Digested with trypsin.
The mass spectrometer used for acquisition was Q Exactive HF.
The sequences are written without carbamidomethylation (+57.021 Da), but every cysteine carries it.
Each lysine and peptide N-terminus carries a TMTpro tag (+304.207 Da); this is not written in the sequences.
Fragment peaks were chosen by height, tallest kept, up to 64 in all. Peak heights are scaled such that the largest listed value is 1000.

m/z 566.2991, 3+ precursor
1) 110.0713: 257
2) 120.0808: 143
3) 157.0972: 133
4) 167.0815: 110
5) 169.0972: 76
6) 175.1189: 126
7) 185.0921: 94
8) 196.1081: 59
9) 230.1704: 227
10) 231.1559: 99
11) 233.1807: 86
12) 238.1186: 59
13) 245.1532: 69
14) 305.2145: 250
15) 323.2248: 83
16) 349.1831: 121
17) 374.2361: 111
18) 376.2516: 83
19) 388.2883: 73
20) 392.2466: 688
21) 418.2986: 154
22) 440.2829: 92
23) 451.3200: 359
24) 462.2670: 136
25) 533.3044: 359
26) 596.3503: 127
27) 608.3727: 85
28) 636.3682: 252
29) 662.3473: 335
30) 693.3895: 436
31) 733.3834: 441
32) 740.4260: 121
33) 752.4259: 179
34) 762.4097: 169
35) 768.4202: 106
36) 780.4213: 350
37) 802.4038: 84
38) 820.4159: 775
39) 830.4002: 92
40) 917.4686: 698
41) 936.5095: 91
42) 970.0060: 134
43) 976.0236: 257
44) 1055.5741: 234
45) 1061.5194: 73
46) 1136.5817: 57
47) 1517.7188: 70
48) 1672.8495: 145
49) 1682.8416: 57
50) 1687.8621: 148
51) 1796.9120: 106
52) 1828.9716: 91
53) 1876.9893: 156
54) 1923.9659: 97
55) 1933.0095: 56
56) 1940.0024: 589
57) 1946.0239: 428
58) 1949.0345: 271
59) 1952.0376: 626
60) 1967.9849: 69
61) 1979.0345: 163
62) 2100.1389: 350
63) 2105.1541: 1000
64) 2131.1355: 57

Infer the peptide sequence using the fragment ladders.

The precursor's neutral mass is 1695.875 Da, given m/z 566.2991 and charge 3+.

The y ions, taken from the C-terminus, build up from water plus a proton (19.018):
y1 175.1189: +156.1011 = R
y3 349.1831: +174.0642 = possibly S + S
y4 462.2670: +113.0839 = L/I
y5 533.3044: +71.0374 = A
y6 662.3473: +129.0429 = E
y7 733.3834: +71.0361 = A
y8 820.4159: +87.0325 = S
y9 917.4686: +97.0527 = P
y11 1061.5194: +144.0508 = a gap that could be G + S
Between the last y ion and the whole peptide (MH+): 635.36 = a gap, left open

Take a proton (1.007) as the start and read the b series from the N-terminus:
b1 392.2466: +391.2393 = S with the terminal +304.21
b3 636.3682: +244.1216 = a gap that could be F + P, or L/I + M
b4 693.3895: +57.0213 = G
b5 780.4213: +87.0318 = S

What the steps support is S<gap 244.1216>GSPSAEAL<gap 174.0642>R; they leave the rest open. L stands for leucine or isoleucine, which have the same mass.

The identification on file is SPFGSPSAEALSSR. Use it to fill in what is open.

PF weighs 244.121, for the gap of 244.1216.
SS weighs 174.064, for the gap of 174.0642.
Total: 1695.875 Da calculated, 1695.875 Da from the precursor.

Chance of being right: 99%
Explained peaks:
175.12 y1
349.18 y3
462.27 y4
533.30 y5
662.35 y6
733.38 y7
820.42 y8
917.47 y9
1061.52 y11
392.25 b1
636.37 b3
693.39 b4
780.42 b5
802.40 y8-18
762.41 b5-18
608.37 a3
752.43 a5
120.08 immonium F
305.21 tag ion